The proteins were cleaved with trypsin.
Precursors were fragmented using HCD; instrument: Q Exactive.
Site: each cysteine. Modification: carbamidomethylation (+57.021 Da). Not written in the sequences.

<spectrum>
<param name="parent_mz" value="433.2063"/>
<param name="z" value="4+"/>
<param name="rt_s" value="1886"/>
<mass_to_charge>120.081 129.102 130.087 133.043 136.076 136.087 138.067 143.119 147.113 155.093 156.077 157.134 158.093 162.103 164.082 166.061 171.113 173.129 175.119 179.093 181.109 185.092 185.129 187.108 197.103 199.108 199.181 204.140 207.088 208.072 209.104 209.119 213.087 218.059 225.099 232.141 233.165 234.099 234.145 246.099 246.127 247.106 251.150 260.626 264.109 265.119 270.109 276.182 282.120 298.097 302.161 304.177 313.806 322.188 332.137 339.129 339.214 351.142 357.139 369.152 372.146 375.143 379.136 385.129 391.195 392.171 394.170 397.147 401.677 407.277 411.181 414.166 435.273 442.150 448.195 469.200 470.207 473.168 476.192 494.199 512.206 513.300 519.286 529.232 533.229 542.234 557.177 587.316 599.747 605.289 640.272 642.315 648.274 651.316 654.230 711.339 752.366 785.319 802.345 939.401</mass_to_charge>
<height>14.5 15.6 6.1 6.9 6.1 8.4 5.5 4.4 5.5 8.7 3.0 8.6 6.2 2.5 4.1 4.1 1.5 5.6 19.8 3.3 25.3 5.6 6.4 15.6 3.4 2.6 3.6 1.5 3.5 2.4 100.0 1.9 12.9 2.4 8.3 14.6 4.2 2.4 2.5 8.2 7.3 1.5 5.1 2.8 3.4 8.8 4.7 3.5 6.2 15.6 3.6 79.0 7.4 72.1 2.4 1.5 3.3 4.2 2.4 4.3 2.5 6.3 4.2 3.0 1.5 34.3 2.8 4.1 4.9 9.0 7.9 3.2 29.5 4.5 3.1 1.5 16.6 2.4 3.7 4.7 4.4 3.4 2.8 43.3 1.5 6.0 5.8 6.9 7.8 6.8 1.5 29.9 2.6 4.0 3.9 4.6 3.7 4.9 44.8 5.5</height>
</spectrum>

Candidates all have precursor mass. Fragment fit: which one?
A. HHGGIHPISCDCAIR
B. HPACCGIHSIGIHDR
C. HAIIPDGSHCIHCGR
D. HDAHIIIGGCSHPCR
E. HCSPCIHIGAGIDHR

C (HAIIPDGSHCIHCGR). The counts of b and y ions that match are 3 for A, 1 for B, 17 for C, 1 for D and 3 for E.

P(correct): 99%
Interpreted peaks:
ion	m/z
imm. C(cam)	133.043
int. AI-CO	157.134
y1-NH3	158.093
y1	175.119
a2	181.109
int. PD-CO	185.092
int. AI	185.129
int. SH-CO	197.103
int. SH-H2O	207.088
b2	209.104
int. PD	213.087
int. CG	218.059
int. SH	225.099
y2	232.141
int. IH	251.150
int. GSH-H2O	264.109
y4^2	265.119
int. PDG	270.109
int. GSH	282.120
int. HC	298.097
b3-H2O	304.177
y7^3	313.806
b3	322.188
int. PDGS	357.139
y3-NH3	375.143
int. SHC	385.129
y3	392.171
int. DGSH	397.147
y6^2	401.677
a4	407.277
int. HCI	411.181
b4	435.273
int. GSHC	442.150
y7^2	470.207
int. PDGSH	494.199
y4-NH3	512.206
y4	529.232
y9-H2O^2	533.229
y9^2	542.234
y10^2	599.747
y5	642.315
y11^2	648.274
int. PDGSHC	654.230
y6-NH3	785.319
y6	802.345
y7	939.401